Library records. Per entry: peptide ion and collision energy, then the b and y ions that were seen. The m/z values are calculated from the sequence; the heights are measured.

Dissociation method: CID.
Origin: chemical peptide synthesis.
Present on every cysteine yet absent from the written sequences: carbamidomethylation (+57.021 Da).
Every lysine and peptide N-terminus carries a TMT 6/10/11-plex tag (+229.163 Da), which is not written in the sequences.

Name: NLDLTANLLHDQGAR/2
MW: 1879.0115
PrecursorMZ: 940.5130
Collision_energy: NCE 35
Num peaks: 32
344.2131 18 b1+
431.2361 59 y4+
457.2972 12 b2+
546.2631 12 y5+
547.7887 4 y10++
572.3242 100 b3+
667.8851 4 b10++
683.3220 24 y6+
685.4082 21 b4+
725.3986 7 b11++
768.9101 6 y14++
786.4559 18 b5+
789.4279 12 b12++
796.4060 22 y7+
817.9386 7 b13++
853.4572 9 b14++
857.4930 15 b6+
909.4901 24 y8+
971.5359 22 b7+
1023.5330 18 y9+
1084.6200 26 b8+
1094.5702 25 y10+
1195.6178 31 y11+
1197.7041 29 b9+
1308.7019 78 y12+
1334.7629 10 b10+
1423.7288 21 y13+
1449.7899 51 b11+
1536.8129 9 y14+
1577.8485 3 b12+
1634.8700 1 b13+
1705.9071 9 b14+

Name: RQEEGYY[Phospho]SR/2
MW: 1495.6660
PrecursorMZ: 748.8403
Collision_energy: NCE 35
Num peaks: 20
262.1510 4 y2+
386.2713 28 b1+
427.6577 2 y6++
496.7536 6 b6++
505.1806 14 y3+
514.3299 20 b2+
556.2083 1 y8++
618.2684 11 b7++
643.3725 77 b3+
661.7844 23 b8++
668.2440 22 y4+
725.2654 100 y5+
772.4151 94 b4+
829.4365 8 b5+
854.3080 11 y6+
983.3506 6 y7+
992.4999 16 b6+
1111.4092 1 y8+
1235.5295 5 b7+
1322.5615 13 b8+

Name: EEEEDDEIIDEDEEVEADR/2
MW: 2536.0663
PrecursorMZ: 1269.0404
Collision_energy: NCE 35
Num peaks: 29
359.2128 2 b1+
361.1830 3 y3+
488.2554 12 b2+
490.2256 4 y4+
589.2940 17 y5+
617.2980 15 b3+
718.3366 16 y6+
746.3406 16 b4+
838.8603 1 y14++
847.3792 67 y7+
861.3676 74 b5+
962.4061 20 y8+
976.3945 100 b6+
1091.4487 92 y9+
1105.4370 44 b7+
1206.4757 40 y10+
1218.5211 46 b8+
1319.5597 30 y11+
1331.6052 36 b9+
1432.6438 21 y12+
1446.6321 93 b10+
1561.6864 70 y13+
1575.6747 13 b11+
1676.7134 52 y14+
1690.7017 53 b12+
1791.7402 13 y15+
1819.7443 4 b13+
1920.7828 6 y16+
1948.7869 4 b14+

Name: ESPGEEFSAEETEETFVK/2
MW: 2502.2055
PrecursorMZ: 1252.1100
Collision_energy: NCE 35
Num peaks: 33
359.2128 17 b1+
376.2757 58 y1+
446.2448 63 b2+
475.3441 45 y2+
543.2976 4 b3+
600.3190 21 b4+
622.4125 44 y3+
706.3613 2 y10++
723.4603 70 y4+
729.3616 82 b5+
852.5028 48 y5+
858.4042 100 b6+
981.5454 37 y6+
1005.4727 55 b7+
1029.4912 34 y16++
1073.0073 34 y17++
1082.5931 97 y7+
1092.5046 43 b8+
1163.5417 53 b9+
1211.6357 78 y8+
1292.5844 65 b10+
1340.6783 64 y9+
1411.7155 49 y10+
1421.6270 69 b11+
1498.7474 57 y11+
1522.6747 20 b12+
1645.8158 88 y12+
1651.7173 31 b13+
1774.8584 37 y13+
1780.7599 40 b14+
1881.8075 16 b15+
1903.9010 9 y14+
1960.9225 15 y15+

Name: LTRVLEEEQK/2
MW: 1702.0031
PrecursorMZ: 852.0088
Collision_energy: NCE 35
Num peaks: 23
343.2543 8 b1+
376.2757 47 y1+
444.3019 8 b2+
471.3027 19 b6++
502.7767 3 y6++
504.3343 72 y2+
600.4031 25 b3+
630.3615 11 y8++
633.3769 78 y3+
664.3746 11 b9++
680.8853 14 y9++
699.4715 8 b4+
762.4195 100 y4+
812.5555 25 b5+
891.4621 28 y5+
941.5981 94 b6+
1004.5461 28 y6+
1070.6407 69 b7+
1103.6146 31 y7+
1199.6833 72 b8+
1259.7157 3 y8+
1327.7419 39 b9+
1360.7633 8 y9+

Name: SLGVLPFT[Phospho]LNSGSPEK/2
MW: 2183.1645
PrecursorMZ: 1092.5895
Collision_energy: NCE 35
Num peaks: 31
317.2022 3 b1+
376.2757 37 y1+
430.2863 5 b2+
487.3078 10 b3+
505.3183 2 y2+
586.3762 26 b4+
602.3711 21 y3+
621.3024 3 y9++
689.4031 4 y4+
694.8367 4 y10++
699.4603 48 b5+
743.3630 2 y11++
746.4246 4 y5+
796.5130 3 b6+
799.9051 5 y12++
833.4566 13 y6+
849.4393 3 y13++
877.9500 2 y14++
934.4921 6 y15++
943.5814 9 b7+
947.4995 30 y7+
1060.5836 100 y8+
1237.6794 32 b9+
1241.5977 3 y9+
1351.7224 7 b10+
1388.6660 17 y10+
1485.7188 17 y11+
1582.8080 4 b13+
1598.8029 5 y12+
1754.8927 2 y14+
1808.9033 4 b15+

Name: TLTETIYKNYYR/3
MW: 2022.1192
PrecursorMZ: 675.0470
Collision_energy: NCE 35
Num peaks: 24
331.2179 18 b1+
338.1823 6 y2+
444.3019 24 b2+
486.7769 3 y5++
501.2456 18 y3+
545.3496 26 b3+
568.3085 29 y6++
615.2885 18 y4+
624.8505 24 y7++
704.9262 74 b8++
739.8957 24 y9++
761.9477 100 b9++
775.4399 47 b5+
790.4196 59 y10++
843.4794 94 b10++
846.9615 79 y11++
888.5240 35 b6+
925.0110 100 b11++
972.5464 9 y5+
1051.5873 9 b7+
1135.6097 15 y6+
1248.6938 6 y7+
1349.7415 3 y8+
1692.9159 3 y11+

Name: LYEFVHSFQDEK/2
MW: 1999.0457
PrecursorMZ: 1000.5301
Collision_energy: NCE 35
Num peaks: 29
343.2543 16 b1+
376.2757 33 y1+
491.7558 1 y6++
505.3183 54 y2+
506.3176 16 b2+
509.7816 3 b6++
560.2852 8 y7++
620.3453 14 y3+
635.3602 30 b3+
683.3536 3 y9++
690.8611 6 b9++
747.8749 2 y10++
748.4039 9 y4+
782.4286 69 b4+
829.4066 8 y11++
881.4970 80 b5+
895.4723 28 y5+
982.5043 100 y6+
1018.5559 25 b6+
1105.5880 20 b7+
1119.5632 91 y7+
1218.6316 27 y8+
1252.6564 4 b8+
1365.7001 27 y9+
1380.7150 11 b9+
1494.7427 11 y10+
1495.7419 52 b10+
1624.7845 10 b11+
1657.8059 16 y11+

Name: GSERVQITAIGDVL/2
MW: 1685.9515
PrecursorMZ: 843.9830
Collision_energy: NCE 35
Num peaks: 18
500.2929 1 b7++
503.2663 1 b3+
550.8167 2 b8++
586.3353 12 b9++
587.3399 1 y6+
642.8773 11 b10++
659.3674 2 b4+
671.3880 5 b11++
700.8908 1 y13++
728.9015 100 b12++
758.4358 2 b5+
778.4357 34 b13++
801.4716 1 y8+
886.4944 2 b6+
999.5784 2 b7+
1100.6261 2 b8+
1171.6632 3 b9+
1284.7473 1 b10+

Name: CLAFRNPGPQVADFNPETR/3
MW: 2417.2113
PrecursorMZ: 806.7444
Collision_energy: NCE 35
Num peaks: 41
276.1666 10 y2+
390.2009 10 b1+
439.2494 12 b5++
475.2223 2 y8++
496.2709 17 b6++
502.2620 7 y4+
503.2849 7 b2+
544.7972 2 b7++
573.3080 12 b8++
574.3220 10 b3+
616.3049 5 y5+
621.8344 5 b9++
637.3122 7 y11++
665.8229 5 y12++
685.8636 22 b10++
714.3493 12 y13++
721.3904 15 b4+
735.3979 20 b11++
763.3734 78 y6+
770.9164 17 b12++
771.3708 5 y14++
828.4299 100 b13++
849.4213 5 y15++
877.4916 2 b5+
878.4003 10 y7+
901.9641 10 b14++
922.9556 7 y16++
949.4374 20 y8+
958.4741 12 y17++
958.9856 66 b15++
991.5345 10 b6+
1007.5120 7 b16++
1015.0161 12 y18++
1048.5059 12 y9+
1072.0332 71 b17++
1122.5571 34 b18++
1145.6088 7 b8+
1273.6172 5 y11+
1330.6385 2 y12+
1427.6914 10 y13+
1541.7343 2 y14+

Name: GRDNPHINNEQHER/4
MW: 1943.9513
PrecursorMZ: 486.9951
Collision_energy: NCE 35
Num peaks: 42
175.1190 15 y1+
221.1139 13 y3++
222.1500 2 b2++
279.6635 13 b3++
285.1432 5 y4++
287.1917 2 b1+
302.8296 5 b6+++
304.1616 20 y2+
336.6850 8 b4++
340.5243 34 b7+++
349.6645 7 y5++
378.5386 62 b8+++
385.2113 3 b5++
392.8550 3 y9+++
406.6859 8 y6++
416.5529 79 b9+++
425.2059 3 y10+++
441.2205 59 y3+
443.2928 8 b2+
453.7408 95 b6++
459.5671 100 b10+++
463.7074 11 y7++
502.2533 13 b11+++
510.2828 34 b7++
520.2494 15 y8++
547.9396 13 b12+++
553.5963 3 y13+++
558.3197 13 b3+
567.3043 46 b8++
569.2791 44 y4+
588.7789 5 y9++
590.9538 34 b13+++
624.3257 56 b9++
637.3052 7 y10++
672.3627 3 b4+
688.8470 64 b10++
694.3267 3 y11++
698.3217 13 y5+
751.8402 3 y12++
752.8763 25 b11++
812.3646 11 y6+
926.4075 3 y7+